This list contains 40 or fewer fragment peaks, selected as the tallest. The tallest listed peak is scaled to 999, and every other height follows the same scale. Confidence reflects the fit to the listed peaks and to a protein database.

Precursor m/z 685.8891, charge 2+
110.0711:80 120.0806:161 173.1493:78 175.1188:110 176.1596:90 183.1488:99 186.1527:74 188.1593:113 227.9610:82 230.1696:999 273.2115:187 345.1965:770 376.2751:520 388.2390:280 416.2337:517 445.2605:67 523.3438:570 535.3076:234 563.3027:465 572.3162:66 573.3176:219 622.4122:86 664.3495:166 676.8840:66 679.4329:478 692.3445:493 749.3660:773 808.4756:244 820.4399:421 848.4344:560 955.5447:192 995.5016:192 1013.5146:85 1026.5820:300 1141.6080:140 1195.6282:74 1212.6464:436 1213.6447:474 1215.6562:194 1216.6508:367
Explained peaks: [(120.08, "imm. F"), (230.17, "tag ion"), (345.20, "b1"), (376.28, "y1"), (388.24, "a2"), (416.23, "b2"), (523.34, "y2"), (535.31, "a3"), (563.30, "b3"), (622.41, "y3"), (664.35, "a4"), (676.88, "precursor-18^2"), (679.43, "y4"), (692.34, "b4"), (749.37, "b5"), (808.48, "y5"), (820.44, "a6"), (848.43, "b6"), (955.54, "y6"), (995.50, "b7"), (1026.58, "y7")]
Best candidate: [+229.1629]-DAFEGVFK[+229.1629] - 99%
Precursor mass error: -0.8 ppm
Explained intensity: 74%
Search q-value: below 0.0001
Taxon: Drosophila melanogaster
Order not shown by the fragments: none

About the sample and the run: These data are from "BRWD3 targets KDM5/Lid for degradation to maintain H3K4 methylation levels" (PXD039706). organism=Drosophila melanogaster. Sample conditions: material: embryos; time: 18-24 h after egg laying; extract: anti-HA immunoprecipitation; mixed conditions: BRWD3-HA IP and Oregon-R control IP, 3 replicates each. Protease: trypsin. The instrument was Orbitrap Fusion, and the fragmentation method was HCD.